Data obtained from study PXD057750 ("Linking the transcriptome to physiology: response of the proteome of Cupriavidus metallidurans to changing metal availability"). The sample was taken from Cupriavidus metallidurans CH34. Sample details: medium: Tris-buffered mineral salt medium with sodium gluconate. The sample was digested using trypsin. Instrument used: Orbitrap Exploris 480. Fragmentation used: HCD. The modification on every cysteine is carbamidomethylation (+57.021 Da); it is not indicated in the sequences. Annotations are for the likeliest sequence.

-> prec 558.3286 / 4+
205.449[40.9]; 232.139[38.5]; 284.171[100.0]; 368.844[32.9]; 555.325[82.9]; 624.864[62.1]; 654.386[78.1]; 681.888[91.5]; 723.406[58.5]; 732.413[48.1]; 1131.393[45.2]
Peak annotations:
284.171	y2
555.325	y5
624.864	b11^2
654.386	y6
681.888	b12^2
723.406	b13-H2O^2
732.413	b13^2
Putative peptide: KTVQTVLVHLENTIVSAIHK (very likely)
Modified residues: none; Theoretical neutral mass: 2229.2845 Da; Share of listed intensity explained: 77%; Bonds covered: 6 of 19; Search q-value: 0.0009; Taxon: Cupriavidus metallidurans; Measured neutral mass: 2229.285 Da; Order not shown by the fragments: K1-E11, S16-I18, H19-K20